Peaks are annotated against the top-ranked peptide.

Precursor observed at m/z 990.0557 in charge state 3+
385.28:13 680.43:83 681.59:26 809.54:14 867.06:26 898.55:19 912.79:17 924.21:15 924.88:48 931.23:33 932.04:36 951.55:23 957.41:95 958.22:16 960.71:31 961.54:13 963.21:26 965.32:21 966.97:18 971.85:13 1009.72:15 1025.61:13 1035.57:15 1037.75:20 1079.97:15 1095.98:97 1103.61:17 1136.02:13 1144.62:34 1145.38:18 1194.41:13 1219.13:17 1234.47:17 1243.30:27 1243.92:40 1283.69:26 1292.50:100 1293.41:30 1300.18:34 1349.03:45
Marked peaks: y3 +IPR at 385.28 | y6 +PVV at 680.43 | y7 +E at 809.54 | y9 +EA at 1009.72 | b21^2 at 1292.50 | b22^2 +I at 1349.03 | b14-98^2 at 867.06 | b15-98^2 at 931.23 | b18-98^2 at 1095.98 | b20-98^2 at 1194.41 | b21-98^2 at 1243.92 | b21-18^2 at 1283.69 | b22-98^2 at 1300.18 | b18-18^2 or y19-98^2 at 1136.02 | b19-98^2 or b18^2 at 1144.62 | p-98^3 at 957.41 | y6 isotope at 681.59
Possible sequences:
1) NPWSDDES(+79.97)KS(+79.97)ES(+79.97)DLEEAEPVVIPR, 0.50
2) NPWS(+79.97)DDES(+79.97)KSES(+79.97)DLEEAEPVVIPR, 0.10
3) NPWS(+79.97)DDES(+79.97)KS(+79.97)ESDLEEAEPVVIPR, 0.10
4) NPWS(+79.97)DDESKS(+79.97)ES(+79.97)DLEEAEPVVIPR, 0.10
Too few site-determining ions to place the modification firmly.
Neutral mass: 2967.145 Da

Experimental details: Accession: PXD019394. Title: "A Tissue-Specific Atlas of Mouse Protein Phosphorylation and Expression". Species of origin: Mus musculus. Experimental condition: run type: fraction series; material: testis; extract: phosphopeptides, SCX-IMAC enrichment; fraction: 2. enzyme=trypsin. Acquired on LTQ Orbitrap with CID. MS2 resolution: low (0.5 m/z tolerance).